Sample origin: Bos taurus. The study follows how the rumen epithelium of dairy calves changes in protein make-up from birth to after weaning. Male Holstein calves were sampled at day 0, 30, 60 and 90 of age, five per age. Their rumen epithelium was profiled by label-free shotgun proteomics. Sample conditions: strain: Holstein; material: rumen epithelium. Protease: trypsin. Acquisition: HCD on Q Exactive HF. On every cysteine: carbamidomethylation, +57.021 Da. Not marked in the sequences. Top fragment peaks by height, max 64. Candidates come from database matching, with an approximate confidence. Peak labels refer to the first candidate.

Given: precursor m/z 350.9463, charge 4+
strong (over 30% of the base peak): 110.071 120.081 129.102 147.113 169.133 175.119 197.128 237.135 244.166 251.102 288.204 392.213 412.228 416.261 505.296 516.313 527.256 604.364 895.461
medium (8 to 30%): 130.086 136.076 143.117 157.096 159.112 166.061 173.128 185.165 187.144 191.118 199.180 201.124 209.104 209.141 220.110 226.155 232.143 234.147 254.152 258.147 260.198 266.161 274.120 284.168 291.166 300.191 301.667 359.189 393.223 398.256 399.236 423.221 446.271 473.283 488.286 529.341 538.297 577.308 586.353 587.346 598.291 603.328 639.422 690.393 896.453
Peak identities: 147.113 -> y1 +K; 284.168 -> y2 +H; 412.228 -> y4 +GA; 527.256 -> y5 +D; 598.291 -> y6 +A; 895.461 -> y9 +PSL; 690.393 -> b7; 129.102 -> y1-H2O; 130.086 -> y1-NH3; 266.161 -> y2-H2O; 143.117 -> a2; 110.071 -> H immonium
Proposed peptide: LGVVHPSLADGAHK
Match confidence: 99%
Precursor error: -0.8 ppm; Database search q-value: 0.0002; Protein's organism: Bos taurus; Measured neutral mass: 1399.756 Da; Stretches of unproven order: L1-H5, P6-S7, G11-A12